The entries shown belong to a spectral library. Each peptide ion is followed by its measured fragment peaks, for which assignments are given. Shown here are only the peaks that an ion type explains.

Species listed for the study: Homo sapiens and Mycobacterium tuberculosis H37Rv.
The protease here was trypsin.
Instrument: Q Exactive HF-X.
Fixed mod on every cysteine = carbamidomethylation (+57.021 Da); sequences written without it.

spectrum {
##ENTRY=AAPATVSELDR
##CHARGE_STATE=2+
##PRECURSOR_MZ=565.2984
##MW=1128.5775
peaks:
115.087, 18 (a2)
141.102, 66 (internal-AP-28)
143.082, 14 (b2)
169.097, 67 (internal-AP)
175.119, 43 (y1)
201.123, 8 (internal-TV)
240.134, 17 (b3)
252.135, 19 (internal-PAT-18)
270.145, 28 (internal-PAT)
401.209, 12 (y7-18^2)
403.231, 12 (y3)
485.254, 45 (y9-18^2)
494.258, 78 (y9^2)
532.273, 10 (y4)
619.304, 75 (y5)
718.372, 44 (y6)
819.421, 100 (y7)
890.454, 61 (y8)
987.509, 20 (y9)
}
Reliability: 99%

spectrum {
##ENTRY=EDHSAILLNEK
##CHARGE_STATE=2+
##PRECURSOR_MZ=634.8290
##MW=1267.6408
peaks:
110.072, 100 (Imm-H)
129.102, 55 (y1-18)
130.086, 25 (y1-17)
147.113, 55 (y1)
258.145, 34 (y2-18)
276.156, 30 (y2)
364.125, 37 (b3-18)
382.135, 30 (b3)
390.199, 48 (y3)
503.282, 27 (y4)
503.790, 29 (y9-18^2)
512.793, 46 (y9^2)
540.205, 24 (b5)
625.821, 59 (parent-18^2)
766.376, 30 (b7)
800.486, 25 (y7)
887.523, 65 (y8)
}
Reliability: 99%

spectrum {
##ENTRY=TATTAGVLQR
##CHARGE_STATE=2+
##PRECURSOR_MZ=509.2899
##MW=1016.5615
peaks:
101.071, 25 (Imm-Q)
145.097, 88 (a2)
173.092, 91 (b2)
175.119, 37 (y1)
256.129, 27 (b3-18)
357.177, 16 (b4-18)
416.261, 32 (y3)
500.776, 27 (parent-17^2)
515.329, 16 (y4)
572.353, 82 (y5)
643.388, 100 (y6)
744.438, 63 (y7)
845.483, 83 (y8)
}
Reliability: 99%

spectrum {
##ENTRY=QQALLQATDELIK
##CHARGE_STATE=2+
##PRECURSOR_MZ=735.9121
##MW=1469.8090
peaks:
102.055, 26 (Imm-E)
129.102, 66 (y1-18)
147.113, 45 (y1)
239.114, 32 (b2-18)
240.098, 39 (b2-17)
311.134, 100 (b3-17)
328.161, 28 (b3)
424.218, 47 (b4-17)
726.902, 80 (parent-18^2)
789.435, 33 (y7)
900.476, 35 (y8-17)
917.490, 62 (y8)
1030.576, 73 (y9)
1214.690, 39 (y11)
}
Reliability: 99%